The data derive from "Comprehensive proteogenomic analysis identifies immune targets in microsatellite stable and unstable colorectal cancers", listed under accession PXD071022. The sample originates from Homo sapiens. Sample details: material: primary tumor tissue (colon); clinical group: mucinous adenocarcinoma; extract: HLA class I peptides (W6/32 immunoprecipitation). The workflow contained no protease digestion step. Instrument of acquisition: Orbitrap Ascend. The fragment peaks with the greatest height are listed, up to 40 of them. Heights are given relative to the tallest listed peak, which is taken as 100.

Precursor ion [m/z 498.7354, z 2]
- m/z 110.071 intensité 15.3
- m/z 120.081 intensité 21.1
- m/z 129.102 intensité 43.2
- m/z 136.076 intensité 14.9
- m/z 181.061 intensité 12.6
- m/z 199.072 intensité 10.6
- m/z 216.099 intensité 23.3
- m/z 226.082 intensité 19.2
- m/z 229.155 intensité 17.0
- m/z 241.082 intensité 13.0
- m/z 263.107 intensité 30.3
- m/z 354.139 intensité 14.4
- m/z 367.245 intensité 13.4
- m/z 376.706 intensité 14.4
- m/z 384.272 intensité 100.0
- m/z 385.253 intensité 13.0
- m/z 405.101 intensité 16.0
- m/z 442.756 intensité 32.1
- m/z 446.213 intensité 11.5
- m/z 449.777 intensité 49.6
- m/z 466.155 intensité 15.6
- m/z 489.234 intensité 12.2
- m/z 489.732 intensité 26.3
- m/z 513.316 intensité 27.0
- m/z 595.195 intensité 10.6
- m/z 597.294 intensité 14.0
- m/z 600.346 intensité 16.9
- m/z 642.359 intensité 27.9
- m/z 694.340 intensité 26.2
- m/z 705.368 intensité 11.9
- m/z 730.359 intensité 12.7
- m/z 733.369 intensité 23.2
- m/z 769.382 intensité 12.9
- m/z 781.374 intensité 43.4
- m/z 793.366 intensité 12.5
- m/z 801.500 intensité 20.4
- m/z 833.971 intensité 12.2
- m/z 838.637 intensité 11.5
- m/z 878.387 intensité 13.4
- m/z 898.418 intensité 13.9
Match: SQSPKDTSF 90%
Cleavages seen: 3 of 8
Order not shown by the fragments: S1-Q2, K5-F9
Explained peaks: Imm-F (120.08) | b2-17 (199.07) | b2 (216.10) | y8-18^2 (446.21) | p-18^2 (489.73) | y5 (597.29) | y6 (694.34) | y7 (781.37)